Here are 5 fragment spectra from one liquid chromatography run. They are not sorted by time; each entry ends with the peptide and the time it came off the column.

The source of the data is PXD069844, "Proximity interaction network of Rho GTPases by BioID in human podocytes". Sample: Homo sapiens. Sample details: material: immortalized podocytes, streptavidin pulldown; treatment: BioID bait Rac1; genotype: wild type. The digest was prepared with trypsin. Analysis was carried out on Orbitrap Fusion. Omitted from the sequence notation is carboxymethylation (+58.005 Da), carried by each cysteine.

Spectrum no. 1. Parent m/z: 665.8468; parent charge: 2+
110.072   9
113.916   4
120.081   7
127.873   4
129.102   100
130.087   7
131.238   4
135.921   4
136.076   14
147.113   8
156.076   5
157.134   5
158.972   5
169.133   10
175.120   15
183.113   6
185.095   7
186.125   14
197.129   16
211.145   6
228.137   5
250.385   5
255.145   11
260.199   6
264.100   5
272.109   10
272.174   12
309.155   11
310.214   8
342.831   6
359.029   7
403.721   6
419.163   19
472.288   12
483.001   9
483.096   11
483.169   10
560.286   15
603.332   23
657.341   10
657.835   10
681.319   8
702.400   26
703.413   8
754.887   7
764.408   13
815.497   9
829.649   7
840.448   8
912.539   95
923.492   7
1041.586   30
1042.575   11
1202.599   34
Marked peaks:
internal-VP-CO 169.13
y1+ 175.12
internal-VP 197.13
internal-PI 211.15
y2-NH3+ 255.15
b2-H2O+ 272.11
y2+ 272.17
internal-PIV 310.21
b3+ 419.16
y4+ 472.29
y5+ 603.33
precursor-NH3++ 657.34
y6+ 702.40
y8+ 912.54
y9+ 1041.59
y10+ 1202.60
Best candidate: KCEPIVMTVPR (prob. 0.99)
RT: 80.4 min

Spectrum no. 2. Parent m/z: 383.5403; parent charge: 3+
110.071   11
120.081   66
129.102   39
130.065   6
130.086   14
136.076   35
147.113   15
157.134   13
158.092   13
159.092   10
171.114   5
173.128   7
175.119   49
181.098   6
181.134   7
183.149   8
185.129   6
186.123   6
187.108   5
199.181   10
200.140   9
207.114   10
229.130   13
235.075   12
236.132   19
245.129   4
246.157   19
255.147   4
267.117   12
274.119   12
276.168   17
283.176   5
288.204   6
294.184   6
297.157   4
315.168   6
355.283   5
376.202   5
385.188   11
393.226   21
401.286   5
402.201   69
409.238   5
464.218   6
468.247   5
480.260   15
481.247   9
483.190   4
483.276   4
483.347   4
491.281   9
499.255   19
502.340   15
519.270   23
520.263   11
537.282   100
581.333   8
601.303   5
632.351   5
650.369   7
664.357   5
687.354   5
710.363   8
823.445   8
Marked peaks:
imm. F 120.08
y1-NH3+ 158.09
internal-LG 171.11
y1+ 175.12
b2+ 186.12
y2-NH3+ 229.13
y2+ 246.16
b3-H2O+ 297.16
b3+ 315.17
y3-NH3+ 376.20
y3+ 393.23
b4+ 402.20
y4+ 480.26
b5-H2O+ 481.25
b5+ 499.26
y5-H2O+ 519.27
y5+ 537.28
y6-H2O+ 632.35
y6+ 650.37
Best candidate: KGESPLGSFAR (prob. 0.99)
RT: 65.7 min

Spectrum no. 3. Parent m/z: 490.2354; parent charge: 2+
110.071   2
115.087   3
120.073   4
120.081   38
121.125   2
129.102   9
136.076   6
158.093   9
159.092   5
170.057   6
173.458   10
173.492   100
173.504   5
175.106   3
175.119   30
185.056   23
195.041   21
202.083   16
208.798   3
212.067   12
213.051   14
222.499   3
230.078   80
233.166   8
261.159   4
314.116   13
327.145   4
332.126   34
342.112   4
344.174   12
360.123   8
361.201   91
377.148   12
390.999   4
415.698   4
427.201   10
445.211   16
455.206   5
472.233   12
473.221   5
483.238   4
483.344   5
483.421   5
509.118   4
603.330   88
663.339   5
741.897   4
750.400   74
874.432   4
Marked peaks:
imm. F 120.08
y1-NH3+ 158.09
imm. W 159.09
y1+ 175.12
a2+ 202.08
b2-H2O+ 212.07
b2-NH3+ 213.05
b2+ 230.08
internal-FL-CO 233.17
internal-FL 261.16
y2-NH3+ 344.17
b3-NH3+ 360.12
y2+ 361.20
b3+ 377.15
y3-H2O+ 472.23
y3-NH3+ 473.22
y4+ 603.33
y5+ 750.40
Best candidate: DNFLEWR (prob. 0.95)
RT: 114.2 min

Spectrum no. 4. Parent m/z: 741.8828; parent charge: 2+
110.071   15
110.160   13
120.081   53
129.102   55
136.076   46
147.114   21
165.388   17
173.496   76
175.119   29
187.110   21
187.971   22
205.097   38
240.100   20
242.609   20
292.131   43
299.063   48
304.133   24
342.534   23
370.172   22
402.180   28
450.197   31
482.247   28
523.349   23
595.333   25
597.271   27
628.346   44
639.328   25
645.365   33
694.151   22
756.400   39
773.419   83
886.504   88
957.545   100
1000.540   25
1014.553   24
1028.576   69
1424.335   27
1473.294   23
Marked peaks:
imm. F 120.08
y1-H2O+ 129.10
imm. Y 136.08
y1+ 147.11
b2+ 205.10
b3+ 292.13
b6+ 597.27
y6+ 645.37
y7-NH3+ 756.40
y7+ 773.42
y8+ 886.50
y9+ 957.55
y10+ 1028.58
Best candidate: FGSYAAIQENALAK (prob. 0.99)
RT: 93.6 min

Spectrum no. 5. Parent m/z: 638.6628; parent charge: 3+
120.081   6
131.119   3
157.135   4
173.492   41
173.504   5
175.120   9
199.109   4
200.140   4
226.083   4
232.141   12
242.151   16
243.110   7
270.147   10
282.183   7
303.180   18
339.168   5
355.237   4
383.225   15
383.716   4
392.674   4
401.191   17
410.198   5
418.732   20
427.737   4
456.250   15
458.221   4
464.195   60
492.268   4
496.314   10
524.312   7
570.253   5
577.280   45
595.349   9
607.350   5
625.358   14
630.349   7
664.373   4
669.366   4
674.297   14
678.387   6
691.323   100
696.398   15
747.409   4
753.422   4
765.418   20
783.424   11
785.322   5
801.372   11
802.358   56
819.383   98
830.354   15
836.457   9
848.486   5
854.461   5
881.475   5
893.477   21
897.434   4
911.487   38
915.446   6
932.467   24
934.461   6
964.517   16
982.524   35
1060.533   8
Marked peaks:
y1+ 175.12
b2+ 199.11
y2+ 232.14
a3+ 242.15
internal-QN 243.11
b3+ 270.15
internal-PAI 282.18
y3+ 303.18
y7++ 410.20
y8-NH3++ 458.22
y4+ 464.20
b5+ 496.31
internal-PAILE 524.31
y5+ 577.28
internal-PAILEA 595.35
b6-H2O+ 607.35
b6+ 625.36
y6-NH3+ 674.30
b7-H2O+ 678.39
y6+ 691.32
b7+ 696.40
b8-H2O+ 765.42
b8+ 783.42
y7-NH3+ 802.36
y7+ 819.38
b9-H2O+ 836.46
b9+ 854.46
b10-H2O+ 893.48
b10+ 911.49
y8-NH3+ 915.45
y8+ 932.47
b11-H2O+ 964.52
b11+ 982.52
y10+ 1060.53
Best candidate: TPAILEASAGAIQNLCAGR (prob. 0.99)
RT: 132.0 min